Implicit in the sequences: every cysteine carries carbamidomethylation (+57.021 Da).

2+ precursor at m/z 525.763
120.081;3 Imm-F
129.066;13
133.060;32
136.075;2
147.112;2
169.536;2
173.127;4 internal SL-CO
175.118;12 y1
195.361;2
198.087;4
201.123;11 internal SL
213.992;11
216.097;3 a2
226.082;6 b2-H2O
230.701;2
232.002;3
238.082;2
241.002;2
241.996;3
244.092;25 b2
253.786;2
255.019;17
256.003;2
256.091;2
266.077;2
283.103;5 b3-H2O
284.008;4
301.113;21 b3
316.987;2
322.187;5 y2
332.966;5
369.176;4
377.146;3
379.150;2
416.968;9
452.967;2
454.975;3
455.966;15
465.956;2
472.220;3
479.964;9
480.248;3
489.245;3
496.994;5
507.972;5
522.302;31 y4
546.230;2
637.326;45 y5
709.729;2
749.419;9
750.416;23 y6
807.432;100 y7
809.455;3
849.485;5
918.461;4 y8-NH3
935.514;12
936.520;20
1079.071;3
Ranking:
- N(+0.98)QGLDSLFR	fairly confident
- NQ(+0.98)GLDSLFR	doubtful
PTMs: deamidation on N1
Monoisotopic mass: 1049.5142 Da
Protein: Sciellin (SCEL, O95171)
Protein's organism: Homo sapiens
Order not fixed by the main ion series: N1-Q2, S6-L7

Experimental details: In terms of species, the sample is from Homo sapiens. The sample was digested using trypsin. The spectra were recorded with HCD fragmentation.